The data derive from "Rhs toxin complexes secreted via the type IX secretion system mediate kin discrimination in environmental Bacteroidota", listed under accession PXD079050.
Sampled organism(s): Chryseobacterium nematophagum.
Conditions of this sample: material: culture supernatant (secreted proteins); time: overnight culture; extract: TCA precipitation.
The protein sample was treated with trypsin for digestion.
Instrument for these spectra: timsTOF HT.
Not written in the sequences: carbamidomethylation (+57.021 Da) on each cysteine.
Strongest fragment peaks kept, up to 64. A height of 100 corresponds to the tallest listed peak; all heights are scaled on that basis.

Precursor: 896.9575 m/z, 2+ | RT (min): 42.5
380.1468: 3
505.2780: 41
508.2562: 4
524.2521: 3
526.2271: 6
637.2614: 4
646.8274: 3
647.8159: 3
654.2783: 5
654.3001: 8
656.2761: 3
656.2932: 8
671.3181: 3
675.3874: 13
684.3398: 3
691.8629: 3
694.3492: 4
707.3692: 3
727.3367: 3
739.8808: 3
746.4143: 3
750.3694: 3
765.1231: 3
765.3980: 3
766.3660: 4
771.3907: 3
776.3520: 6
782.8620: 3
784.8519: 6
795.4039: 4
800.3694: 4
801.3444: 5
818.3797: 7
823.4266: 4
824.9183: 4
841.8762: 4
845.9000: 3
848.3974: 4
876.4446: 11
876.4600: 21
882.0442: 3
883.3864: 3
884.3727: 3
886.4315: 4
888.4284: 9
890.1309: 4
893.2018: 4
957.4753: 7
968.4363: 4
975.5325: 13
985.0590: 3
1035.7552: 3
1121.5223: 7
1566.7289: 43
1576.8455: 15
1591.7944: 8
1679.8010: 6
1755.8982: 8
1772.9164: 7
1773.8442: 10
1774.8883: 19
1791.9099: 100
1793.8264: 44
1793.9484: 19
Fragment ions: 505.2780 is y4+, 675.3874 is y6+, 876.4600 is y8+, 975.5325 is y9+, 739.8808 is y13++, 671.3181 is b6+, 818.3797 is b7+, 526.2271 is b5-NH3+, 654.2783 is b6-NH3+, 800.3694 is b7-H2O+, 801.3444 is b7-NH3+, 888.4284 is prec-NH3++
Matches:
- SINNNQFVSNGLPNFK | 90%
Molecular formula: C79H121N23O25; Share of listed intensity explained: 22%; Organism: Chryseobacterium nematophagum